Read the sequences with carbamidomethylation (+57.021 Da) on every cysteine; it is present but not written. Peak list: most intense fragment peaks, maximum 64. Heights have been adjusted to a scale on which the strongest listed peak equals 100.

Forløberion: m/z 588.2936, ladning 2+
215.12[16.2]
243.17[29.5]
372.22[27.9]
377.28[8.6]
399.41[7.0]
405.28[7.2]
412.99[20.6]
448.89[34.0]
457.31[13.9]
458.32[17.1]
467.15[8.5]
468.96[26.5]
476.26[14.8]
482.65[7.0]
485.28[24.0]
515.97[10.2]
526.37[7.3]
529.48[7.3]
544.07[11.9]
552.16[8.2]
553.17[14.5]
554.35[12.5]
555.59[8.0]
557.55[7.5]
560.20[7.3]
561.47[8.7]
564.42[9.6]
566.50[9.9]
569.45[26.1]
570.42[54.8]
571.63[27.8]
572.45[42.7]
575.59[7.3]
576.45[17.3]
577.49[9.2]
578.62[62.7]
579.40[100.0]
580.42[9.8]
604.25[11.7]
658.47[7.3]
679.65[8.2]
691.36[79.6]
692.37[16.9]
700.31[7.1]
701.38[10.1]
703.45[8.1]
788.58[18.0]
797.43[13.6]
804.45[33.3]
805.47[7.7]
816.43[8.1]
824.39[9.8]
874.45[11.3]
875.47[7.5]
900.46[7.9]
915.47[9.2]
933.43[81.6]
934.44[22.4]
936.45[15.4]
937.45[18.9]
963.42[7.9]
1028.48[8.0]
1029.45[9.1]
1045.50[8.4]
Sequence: LEEISQAEEK [very high]
Elemental formula: C49H82N12O21; Monoisotopic mass: 1174.5717 Da; Share of listed intensity explained: 49%; Cleavages seen: 8 of 9; Precursor neutral mass: 1174.573 Da
Ion assignments: 215.12 = a2; 243.17 = b2; 372.22 = b3; 405.28 = y3; 457.31 = a4; 458.32 = y4-H2O or y8-H2O^2; 476.26 = y4; 485.28 = b4; 572.45 = b5; 579.40 = precursor-H2O^2; 604.25 = y5; 691.36 = y6; 692.37 = y6 iso1; 700.31 = b6; 804.45 = y7; 805.47 = y7 iso1; 900.46 = b8; 915.47 = y8-H2O; 933.43 = y8; 934.44 = y8 iso1; 1029.45 = b9; 1045.50 = y9-NH3

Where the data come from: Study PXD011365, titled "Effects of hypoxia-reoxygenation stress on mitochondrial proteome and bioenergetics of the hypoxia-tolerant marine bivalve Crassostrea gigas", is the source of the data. Sample origin: Magallana gigas. Sample conditions: material: gill mitochondria; extract: phosphoprotein-enriched mitochondrial proteins. The enzyme used for digestion was trypsin. Acquired with CID fragmentation. MS2 resolution: low (0.5 m/z tolerance).